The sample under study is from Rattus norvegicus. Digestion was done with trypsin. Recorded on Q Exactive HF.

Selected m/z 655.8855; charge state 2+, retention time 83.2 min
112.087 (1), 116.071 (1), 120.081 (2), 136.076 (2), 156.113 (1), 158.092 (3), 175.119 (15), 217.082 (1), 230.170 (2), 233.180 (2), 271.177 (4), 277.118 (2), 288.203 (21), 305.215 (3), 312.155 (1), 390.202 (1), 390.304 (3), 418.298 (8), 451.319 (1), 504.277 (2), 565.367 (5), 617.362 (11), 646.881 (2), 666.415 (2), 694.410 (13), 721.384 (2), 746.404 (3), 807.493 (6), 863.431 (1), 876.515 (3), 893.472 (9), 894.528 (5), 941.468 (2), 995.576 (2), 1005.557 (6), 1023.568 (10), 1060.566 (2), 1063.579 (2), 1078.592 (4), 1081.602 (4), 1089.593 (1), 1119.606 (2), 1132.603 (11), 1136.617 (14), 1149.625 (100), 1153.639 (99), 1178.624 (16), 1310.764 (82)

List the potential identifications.
(tmtpro)-LFELSELR [high, 99%]

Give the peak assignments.
175.119 -> y1, 288.203 -> y2, 504.277 -> y4, 617.362 -> y5, 746.404 -> y6, 893.472 -> y7, 418.298 -> b1, 565.367 -> b2, 694.410 -> b3, 807.493 -> b4, 894.528 -> b5, 1023.568 -> b6, 158.092 -> y1-17, 271.177 -> y2-17, 876.515 -> b5-18, 1005.557 -> b6-18, 390.304 -> a1, 666.415 -> a3, 995.576 -> a6, 646.881 -> precursor-18(2+), 1310.764 -> precursor, 390.202 -> int(FEL), 112.087 -> R-17 immonium, 120.081 -> F immonium, 305.215 -> cleaved tag

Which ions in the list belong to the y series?
y1, y2, y4, y5, y6 and y7.